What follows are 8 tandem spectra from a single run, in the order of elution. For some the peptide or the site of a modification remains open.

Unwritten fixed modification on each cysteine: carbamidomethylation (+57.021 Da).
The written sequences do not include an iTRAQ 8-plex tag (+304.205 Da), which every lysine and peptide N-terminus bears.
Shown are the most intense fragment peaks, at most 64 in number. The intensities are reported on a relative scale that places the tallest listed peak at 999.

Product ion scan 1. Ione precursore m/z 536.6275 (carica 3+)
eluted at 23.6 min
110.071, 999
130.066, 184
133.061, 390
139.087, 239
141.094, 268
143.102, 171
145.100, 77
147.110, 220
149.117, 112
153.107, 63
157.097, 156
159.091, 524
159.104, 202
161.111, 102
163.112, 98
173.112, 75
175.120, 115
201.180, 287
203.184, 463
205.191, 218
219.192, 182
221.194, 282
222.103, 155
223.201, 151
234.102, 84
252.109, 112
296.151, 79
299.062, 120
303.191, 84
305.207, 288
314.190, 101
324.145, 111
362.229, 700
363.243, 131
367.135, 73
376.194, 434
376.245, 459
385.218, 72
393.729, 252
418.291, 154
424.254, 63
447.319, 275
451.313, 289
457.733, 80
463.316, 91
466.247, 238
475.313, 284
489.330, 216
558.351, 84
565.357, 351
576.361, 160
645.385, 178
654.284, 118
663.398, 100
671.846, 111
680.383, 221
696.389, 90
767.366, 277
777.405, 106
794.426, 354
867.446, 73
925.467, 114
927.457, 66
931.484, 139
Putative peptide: GIW(+15.99)HNDNK (prob. 0.90)
Formula: C57[13C]14H110N20[15N]2O20
Marked peaks: 451.313 y1, 565.357 y2, 680.383 y3, 794.426 y4, 931.484 y5, 466.247 y5^2, 362.229 b1, 475.313 b2, 777.405 y4-NH3, 457.733 y5-NH3^2, 447.319 a2, 367.135 int HND, 110.071 immonium H, 159.091 immonium W

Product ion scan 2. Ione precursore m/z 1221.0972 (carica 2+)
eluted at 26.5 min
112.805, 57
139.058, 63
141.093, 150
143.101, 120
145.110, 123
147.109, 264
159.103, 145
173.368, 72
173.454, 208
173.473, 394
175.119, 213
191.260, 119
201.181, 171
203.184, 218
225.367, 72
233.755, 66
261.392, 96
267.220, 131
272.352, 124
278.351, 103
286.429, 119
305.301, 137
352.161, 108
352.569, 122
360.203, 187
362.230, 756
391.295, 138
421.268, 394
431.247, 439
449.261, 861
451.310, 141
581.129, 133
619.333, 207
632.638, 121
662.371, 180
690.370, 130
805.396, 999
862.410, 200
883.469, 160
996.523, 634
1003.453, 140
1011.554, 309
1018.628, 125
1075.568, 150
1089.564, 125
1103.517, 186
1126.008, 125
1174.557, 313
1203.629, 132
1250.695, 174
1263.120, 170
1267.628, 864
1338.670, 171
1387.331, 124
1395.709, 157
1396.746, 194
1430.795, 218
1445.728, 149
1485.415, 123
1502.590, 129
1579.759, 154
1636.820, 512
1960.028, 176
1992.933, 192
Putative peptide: GSP(+15.99)GADGP(+15.99)AGAP(+15.99)GTP(+15.99)GPQGIAGQR (prob. 0.70)
Marked peaks: 175.119 y1, 360.203 y3, 883.469 y9, 996.523 y10, 1267.628 y13, 1338.670 y14, 1395.709 y15, 1579.759 y17, 1636.820 y18, 1992.933 y22, 362.230 b1, 449.261 b2, 619.333 b4, 690.370 b5, 805.396 b6, 862.410 b7, 1103.517 b10, 1174.557 b11, 421.268 a2, 662.371 a5

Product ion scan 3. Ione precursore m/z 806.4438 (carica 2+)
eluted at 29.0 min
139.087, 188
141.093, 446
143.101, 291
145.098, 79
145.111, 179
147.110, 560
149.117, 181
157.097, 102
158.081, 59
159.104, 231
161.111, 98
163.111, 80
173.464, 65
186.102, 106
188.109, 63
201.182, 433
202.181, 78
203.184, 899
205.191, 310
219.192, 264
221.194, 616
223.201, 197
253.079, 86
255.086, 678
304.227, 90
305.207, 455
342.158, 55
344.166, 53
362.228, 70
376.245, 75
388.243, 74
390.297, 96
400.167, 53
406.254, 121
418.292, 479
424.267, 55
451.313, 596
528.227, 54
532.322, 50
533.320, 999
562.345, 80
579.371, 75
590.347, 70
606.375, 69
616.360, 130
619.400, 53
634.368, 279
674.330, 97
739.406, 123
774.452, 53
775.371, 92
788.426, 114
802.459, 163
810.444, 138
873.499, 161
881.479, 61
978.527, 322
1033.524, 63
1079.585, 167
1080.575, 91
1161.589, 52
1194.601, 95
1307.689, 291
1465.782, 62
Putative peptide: LDTPAACQK (prob. 0.99)
Formula: C55[13C]14H118N18[15N]2O21S
Specificity: one end was not made by the enzyme
Marked peaks: 451.313 y1, 579.371 y2, 739.406 y3, 810.444 y4, 881.479 y5, 978.527 y6, 1079.585 y7, 1194.601 y8, 418.292 b1, 533.320 b2, 634.368 b3, 802.459 b5, 873.499 b6, 1033.524 b7, 1161.589 b8, 562.345 y2-NH3, 616.360 b3-H2O, 390.297 a1, 606.375 a3

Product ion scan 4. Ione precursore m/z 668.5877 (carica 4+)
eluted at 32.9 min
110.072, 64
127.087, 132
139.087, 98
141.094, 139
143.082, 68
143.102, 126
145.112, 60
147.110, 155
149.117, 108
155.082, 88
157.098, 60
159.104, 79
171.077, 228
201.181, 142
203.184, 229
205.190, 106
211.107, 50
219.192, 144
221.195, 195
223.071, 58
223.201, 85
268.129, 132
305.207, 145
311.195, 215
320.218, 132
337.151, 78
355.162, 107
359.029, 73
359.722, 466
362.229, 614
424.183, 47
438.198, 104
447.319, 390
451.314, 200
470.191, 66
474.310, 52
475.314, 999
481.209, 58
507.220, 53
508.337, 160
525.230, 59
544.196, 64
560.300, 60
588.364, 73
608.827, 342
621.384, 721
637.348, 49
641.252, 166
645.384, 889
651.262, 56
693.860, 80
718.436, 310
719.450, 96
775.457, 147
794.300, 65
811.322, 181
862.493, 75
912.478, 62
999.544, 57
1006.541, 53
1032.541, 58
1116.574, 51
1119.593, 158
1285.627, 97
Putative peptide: GLDCCDVRASLGPDSTGPGK at M+1 (prob. 0.40)
Marked peaks: 451.314 y1, 508.337 y2, 1119.593 y9, 560.300 y9^2, 362.229 b1, 475.314 b2, 588.364 y3-NH3, 645.384 y4-NH3, 447.319 a2

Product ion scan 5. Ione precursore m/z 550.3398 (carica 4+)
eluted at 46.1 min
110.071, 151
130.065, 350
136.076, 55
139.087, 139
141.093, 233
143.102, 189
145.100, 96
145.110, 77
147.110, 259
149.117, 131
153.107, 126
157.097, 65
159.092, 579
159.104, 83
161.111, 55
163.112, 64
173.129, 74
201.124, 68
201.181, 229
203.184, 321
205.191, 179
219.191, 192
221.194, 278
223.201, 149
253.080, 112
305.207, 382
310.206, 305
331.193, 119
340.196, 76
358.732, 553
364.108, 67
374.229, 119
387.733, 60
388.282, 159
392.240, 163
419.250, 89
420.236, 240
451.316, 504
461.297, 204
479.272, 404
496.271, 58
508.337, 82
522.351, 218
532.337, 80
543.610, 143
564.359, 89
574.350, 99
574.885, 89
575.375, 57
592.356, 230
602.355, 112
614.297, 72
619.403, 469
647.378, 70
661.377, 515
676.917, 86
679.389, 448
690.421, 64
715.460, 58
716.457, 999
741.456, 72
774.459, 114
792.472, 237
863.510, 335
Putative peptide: SSISLAWKPPAK at M+1 (prob. 0.99)
Formula: C81[13C]21H169N24[15N]3O25
Marked peaks: 451.316 y1, 522.351 y2, 619.403 y3, 310.206 y3^2, 716.457 y4, 358.732 y4^2, 574.885 y5^2, 392.240 b1, 479.272 b2, 592.356 b3, 679.389 b4, 792.472 b5, 863.510 b6, 574.350 b3-H2O, 661.377 b4-H2O, 774.459 b5-H2O, 564.359 a3, 173.129 int SI-CO, 201.124 int SI, 690.421 int AWK, 159.092 immonium W

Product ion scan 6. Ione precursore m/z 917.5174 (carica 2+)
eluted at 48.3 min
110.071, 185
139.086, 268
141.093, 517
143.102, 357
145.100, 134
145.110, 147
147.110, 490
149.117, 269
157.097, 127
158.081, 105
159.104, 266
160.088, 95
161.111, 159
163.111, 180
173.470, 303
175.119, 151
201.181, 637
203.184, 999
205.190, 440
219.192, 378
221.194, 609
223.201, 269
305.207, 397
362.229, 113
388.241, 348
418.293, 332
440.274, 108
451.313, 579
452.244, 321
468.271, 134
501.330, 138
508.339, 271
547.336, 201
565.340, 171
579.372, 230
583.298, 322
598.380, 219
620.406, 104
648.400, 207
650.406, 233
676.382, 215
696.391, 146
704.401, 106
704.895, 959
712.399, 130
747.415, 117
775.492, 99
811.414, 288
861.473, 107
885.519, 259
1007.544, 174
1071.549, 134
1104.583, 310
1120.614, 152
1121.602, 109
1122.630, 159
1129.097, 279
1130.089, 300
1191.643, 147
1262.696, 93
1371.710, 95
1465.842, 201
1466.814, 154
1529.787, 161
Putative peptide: M(+15.99)LFSGTNIAAGK (prob. 0.90)
Formula: C67[13C]14H136N20[15N]2O23S
Specificity: one end was not made by the enzyme
Marked peaks: 451.313 y1, 508.339 y2, 579.372 y3, 650.406 y4, 1122.630 y9, 452.244 b1, 565.340 b2, 712.399 b3, 1071.549 b7, 501.330 b2-CH4SO, 648.400 b3-CH4SO, 1007.544 b7-CH4SO, 1120.614 b8-CH4SO, 1262.696 b10-CH4SO, 885.519 precursor-CH4SO^2

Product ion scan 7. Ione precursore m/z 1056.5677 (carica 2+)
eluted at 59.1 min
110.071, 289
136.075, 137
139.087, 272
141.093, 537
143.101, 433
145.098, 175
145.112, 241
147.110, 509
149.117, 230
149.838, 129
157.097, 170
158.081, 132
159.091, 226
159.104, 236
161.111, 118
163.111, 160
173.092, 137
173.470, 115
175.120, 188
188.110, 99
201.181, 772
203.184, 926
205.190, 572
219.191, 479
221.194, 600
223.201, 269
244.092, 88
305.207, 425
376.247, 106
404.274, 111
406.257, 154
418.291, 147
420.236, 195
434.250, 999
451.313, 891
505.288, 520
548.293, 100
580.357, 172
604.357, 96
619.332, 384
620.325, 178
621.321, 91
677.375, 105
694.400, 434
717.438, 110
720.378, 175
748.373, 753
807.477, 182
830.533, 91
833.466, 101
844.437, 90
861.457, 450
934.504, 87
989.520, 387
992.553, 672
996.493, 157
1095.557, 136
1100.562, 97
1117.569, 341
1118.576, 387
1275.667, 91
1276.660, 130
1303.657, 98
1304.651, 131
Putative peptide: EANELQQWINEK at M+2 (prob. 0.99)
Formula: C79[13C]14H148N24[15N]2O29
Taxon: Sus scrofa
Marked peaks: 451.313 y1, 580.357 y2, 694.400 y3, 807.477 y4, 434.250 b1, 505.288 b2, 619.332 b3, 748.373 b4, 861.457 b5, 989.520 b6, 1117.569 b7, 1303.657 b8, 677.375 y3-NH3, 844.437 b5-NH3, 1100.562 b7-NH3, 406.257 a1, 720.378 a4, 833.466 a5, 159.091 immonium W, 1118.576 b7+i, 1304.651 b8+i

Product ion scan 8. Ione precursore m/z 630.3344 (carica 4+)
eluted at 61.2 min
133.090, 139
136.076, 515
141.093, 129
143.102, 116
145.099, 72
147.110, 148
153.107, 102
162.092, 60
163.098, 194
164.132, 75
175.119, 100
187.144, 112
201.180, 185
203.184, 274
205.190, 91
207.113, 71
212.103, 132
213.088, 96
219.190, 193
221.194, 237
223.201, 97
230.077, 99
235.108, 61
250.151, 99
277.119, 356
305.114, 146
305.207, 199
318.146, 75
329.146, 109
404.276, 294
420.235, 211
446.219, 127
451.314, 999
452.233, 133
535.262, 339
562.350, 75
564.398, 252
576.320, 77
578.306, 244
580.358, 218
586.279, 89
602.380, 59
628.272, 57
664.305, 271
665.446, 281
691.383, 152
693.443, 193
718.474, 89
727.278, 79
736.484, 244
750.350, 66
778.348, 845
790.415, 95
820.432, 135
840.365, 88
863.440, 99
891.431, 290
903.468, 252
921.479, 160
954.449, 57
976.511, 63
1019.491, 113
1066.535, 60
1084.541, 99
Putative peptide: DDENLQTSFVDNVATLK at M+1 (prob. 0.85) / DDENLQTSFVDN(+0.98)VATLK (prob. 0.10)
Deamidation and a 13C precursor both add about 1 Da.
Formula: C95[13C]14H177N27[15N]2O38
Marked peaks, taking the likeliest candidate: 451.314 y1, 564.398 y2, 665.446 y3, 736.484 y4, 420.235 b1, 535.262 b2, 664.305 b3, 778.348 b4, 891.431 b5, 1019.491 b6, 718.474 y4-H2O, 750.350 a4, 863.440 a5, 329.146 int VDN

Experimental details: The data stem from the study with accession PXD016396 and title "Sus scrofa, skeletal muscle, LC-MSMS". organism=Sus scrofa domesticus. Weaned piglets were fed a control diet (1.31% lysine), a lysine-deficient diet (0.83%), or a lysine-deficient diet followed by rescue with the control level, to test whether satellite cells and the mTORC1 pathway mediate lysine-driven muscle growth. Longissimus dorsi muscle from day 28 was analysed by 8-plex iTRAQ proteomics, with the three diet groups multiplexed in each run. The sample: run type: fraction series; strain: Duroc x Landrace x Large White crossbred; material: longissimus dorsi skeletal muscle; multiplexed diets: control (1.31% lysine), lysine deficiency (0.83% lysine), lysine rescue, pooled reference; fraction: 10. Proteins were digested with trypsin. Recorded with HCD fragmentation (instrument: Orbitrap Fusion).